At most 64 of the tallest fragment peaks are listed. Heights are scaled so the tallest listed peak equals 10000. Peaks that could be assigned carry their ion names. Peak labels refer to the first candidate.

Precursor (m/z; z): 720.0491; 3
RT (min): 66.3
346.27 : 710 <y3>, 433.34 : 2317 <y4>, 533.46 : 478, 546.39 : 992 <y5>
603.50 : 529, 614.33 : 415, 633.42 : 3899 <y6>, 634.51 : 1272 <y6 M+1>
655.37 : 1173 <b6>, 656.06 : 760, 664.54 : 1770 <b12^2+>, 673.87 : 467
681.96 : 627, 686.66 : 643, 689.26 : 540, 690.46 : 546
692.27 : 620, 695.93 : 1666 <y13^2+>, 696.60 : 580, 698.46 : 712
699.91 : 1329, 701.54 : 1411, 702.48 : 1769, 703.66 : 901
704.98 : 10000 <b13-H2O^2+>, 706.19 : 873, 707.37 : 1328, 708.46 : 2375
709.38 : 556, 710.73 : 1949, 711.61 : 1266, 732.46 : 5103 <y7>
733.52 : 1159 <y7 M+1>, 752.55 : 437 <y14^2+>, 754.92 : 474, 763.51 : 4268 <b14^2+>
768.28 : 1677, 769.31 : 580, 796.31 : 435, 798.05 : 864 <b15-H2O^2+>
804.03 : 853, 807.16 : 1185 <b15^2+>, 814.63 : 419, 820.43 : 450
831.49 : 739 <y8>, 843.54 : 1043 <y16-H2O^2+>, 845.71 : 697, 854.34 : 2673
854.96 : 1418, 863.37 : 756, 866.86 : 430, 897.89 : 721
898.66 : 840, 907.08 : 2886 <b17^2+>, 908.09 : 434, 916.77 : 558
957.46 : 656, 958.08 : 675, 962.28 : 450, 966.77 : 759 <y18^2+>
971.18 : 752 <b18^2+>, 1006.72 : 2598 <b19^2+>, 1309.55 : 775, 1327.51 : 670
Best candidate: LLVEEAINEDNSVVSLSQAK, confident, 99%
Elemental formula: C92H156N24O35
Precursor error: +4.2 ppm
Matched intensity: 55%
Bond coverage: 11 of 19
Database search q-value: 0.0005
Order taken from the database: V3-A6, N8-S12

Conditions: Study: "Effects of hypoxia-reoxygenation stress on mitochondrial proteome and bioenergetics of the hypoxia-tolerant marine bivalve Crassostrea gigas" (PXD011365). organism=Magallana gigas. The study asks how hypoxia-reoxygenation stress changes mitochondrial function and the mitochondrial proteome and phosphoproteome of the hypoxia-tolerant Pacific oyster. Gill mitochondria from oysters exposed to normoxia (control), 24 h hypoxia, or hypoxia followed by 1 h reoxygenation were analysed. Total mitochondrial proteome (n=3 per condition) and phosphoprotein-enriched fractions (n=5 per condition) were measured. The protease used was trypsin. How were the ions fragmented? By CID. MS2 resolution: low (0.5 m/z tolerance).